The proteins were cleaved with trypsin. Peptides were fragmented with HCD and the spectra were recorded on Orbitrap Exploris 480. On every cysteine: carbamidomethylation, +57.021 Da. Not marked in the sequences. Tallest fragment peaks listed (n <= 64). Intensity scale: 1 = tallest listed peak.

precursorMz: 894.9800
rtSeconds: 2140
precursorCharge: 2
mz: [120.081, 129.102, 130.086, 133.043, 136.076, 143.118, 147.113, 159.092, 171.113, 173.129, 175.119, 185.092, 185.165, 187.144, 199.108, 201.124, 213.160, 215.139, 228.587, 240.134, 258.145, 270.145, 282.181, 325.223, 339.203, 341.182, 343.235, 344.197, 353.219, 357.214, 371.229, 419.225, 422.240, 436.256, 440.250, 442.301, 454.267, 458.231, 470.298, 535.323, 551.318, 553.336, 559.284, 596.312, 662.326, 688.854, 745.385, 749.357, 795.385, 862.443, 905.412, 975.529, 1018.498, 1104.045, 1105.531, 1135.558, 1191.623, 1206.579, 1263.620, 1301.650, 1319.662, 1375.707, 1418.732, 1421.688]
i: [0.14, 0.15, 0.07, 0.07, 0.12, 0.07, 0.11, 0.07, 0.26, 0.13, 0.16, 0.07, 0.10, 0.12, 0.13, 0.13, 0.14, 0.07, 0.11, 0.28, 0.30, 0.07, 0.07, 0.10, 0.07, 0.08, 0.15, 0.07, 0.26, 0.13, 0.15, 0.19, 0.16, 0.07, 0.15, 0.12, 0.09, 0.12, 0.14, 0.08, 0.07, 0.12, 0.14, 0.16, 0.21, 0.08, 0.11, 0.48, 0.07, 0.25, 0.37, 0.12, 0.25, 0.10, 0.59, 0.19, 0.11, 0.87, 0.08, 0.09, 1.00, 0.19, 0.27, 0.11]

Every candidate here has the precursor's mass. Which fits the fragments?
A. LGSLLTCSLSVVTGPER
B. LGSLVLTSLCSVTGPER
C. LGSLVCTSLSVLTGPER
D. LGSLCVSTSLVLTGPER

Best fit: B
Totals of matched b and y ions: 8 for A, 14 for B, 9 for C and 7 for D.

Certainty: firm, 99%
Identified fragments: 133.043 is C(cam) immonium | 143.118 is a2 | 171.113 is b2 | 173.129 is internal-SL-CO | 175.119 is y1 | 185.165 is internal-LV-CO | 187.144 is internal-LT-CO | 201.124 is internal-SL | 213.160 is internal-LV | 215.139 is internal-LT | 240.134 is b3-H2O | 258.145 is b3 | 343.235 is a4 | 353.219 is b4-H2O | 357.214 is internal-GSLV | 371.229 is b4 | 442.301 is a5 | 458.231 is y4 | 470.298 is b5 | 559.284 is y5 | 745.385 is y7 | 905.412 is y8 | 1018.498 is y9 | 1105.531 is y10 | 1206.579 is y11 | 1301.650 is y12-H2O | 1319.662 is y12 | 1418.732 is y13